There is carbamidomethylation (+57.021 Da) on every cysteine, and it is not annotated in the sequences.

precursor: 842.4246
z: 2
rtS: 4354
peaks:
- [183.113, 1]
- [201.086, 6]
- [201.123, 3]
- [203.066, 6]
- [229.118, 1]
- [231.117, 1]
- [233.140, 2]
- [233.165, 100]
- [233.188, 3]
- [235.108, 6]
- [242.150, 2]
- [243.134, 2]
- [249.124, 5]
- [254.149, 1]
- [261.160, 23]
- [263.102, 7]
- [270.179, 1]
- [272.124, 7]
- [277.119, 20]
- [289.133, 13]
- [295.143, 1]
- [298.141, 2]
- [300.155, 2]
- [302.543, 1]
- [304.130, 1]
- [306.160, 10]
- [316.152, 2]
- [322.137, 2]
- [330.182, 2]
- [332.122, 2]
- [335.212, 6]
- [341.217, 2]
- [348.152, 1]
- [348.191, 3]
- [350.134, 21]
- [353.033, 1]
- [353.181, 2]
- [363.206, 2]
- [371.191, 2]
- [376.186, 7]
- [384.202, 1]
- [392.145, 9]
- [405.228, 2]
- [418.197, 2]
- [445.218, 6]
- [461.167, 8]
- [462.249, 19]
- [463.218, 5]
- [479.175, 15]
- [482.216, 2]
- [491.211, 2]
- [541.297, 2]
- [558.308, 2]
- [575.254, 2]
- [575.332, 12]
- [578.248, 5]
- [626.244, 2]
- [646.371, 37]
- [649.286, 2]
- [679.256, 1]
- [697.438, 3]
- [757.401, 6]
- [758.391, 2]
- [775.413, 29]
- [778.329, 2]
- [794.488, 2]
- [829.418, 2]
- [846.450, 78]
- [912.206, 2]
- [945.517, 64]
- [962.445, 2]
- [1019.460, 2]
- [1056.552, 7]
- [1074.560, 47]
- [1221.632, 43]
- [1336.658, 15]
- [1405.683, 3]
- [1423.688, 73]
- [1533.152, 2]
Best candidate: FISDFEVAEALGVMR
Conf.: 99%
Mods: none
Molecular formula: C76H118N18O23S
Mass error: +0.5 ppm
Matched intensity: 92%
Cleavages seen: 12 of 14
Source protein: Uncharacterized protein (LMXM_15_0260, E9AQ27)
Location: 240-254
Measured neutral mass: 1682.835 Da
Order not fixed by the main ion series: F1-I2, M14-R15
Fragment ions: 306.16 [y2], 405.23 [y3], 462.25 [y4], 575.33 [y5], 646.37 [y6], 775.41 [y7], 846.45 [y8], 945.52 [y9], 1074.56 [y10], 1221.63 [y11], 1336.66 [y12], 1423.69 [y13], 261.16 [b2], 348.19 [b3], 463.22 [b4], 289.13 [y2-17], 445.22 [y4-17], 558.31 [y5-17], 757.40 [y7-18], 758.39 [y7-17], 829.42 [y8-17], 1056.55 [y10-18], 1405.68 [y13-18], 330.18 [b3-18], 233.17 [a2], 183.11 [int IS-18], 201.09 [int AE], 201.12 [int IS], 203.07 [int SD], 229.12 [int EV], 231.12 [int VM], 235.11 [int DF-28], 242.15 [int ALG], 249.12 [int FE-28], 263.10 [int DF], 270.18 [int LGV], 272.12 [int AEA], 277.12 [int FE], 298.14 [int ISD-18], 300.16 [int EVA], 316.15 [int ISD], 332.12 [int SDF-18], 341.22 [int ALGV], 350.13 [int SDF], 371.19 [int VAEA], 376.19 [int FEV], 392.15 [int DFE], 479.18 [int SDFE], 491.21 [int DFEV]

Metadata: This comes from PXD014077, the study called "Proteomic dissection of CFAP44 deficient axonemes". Organism of origin: Leishmania mexicana MHOM/GT/2001/U1103. Conditions of this sample: strain: MHOM/GT/2001/U1103 Cas9 T7; material: flagellar skeletons (axonemes) of promastigotes; genotype: parental (Cas9 T7); extract: detergent- and salt-insoluble flagellar skeleton fraction. The peptides result from digestion with trypsin. Acquisition details: instrument Q Exactive, fragmentation HCD.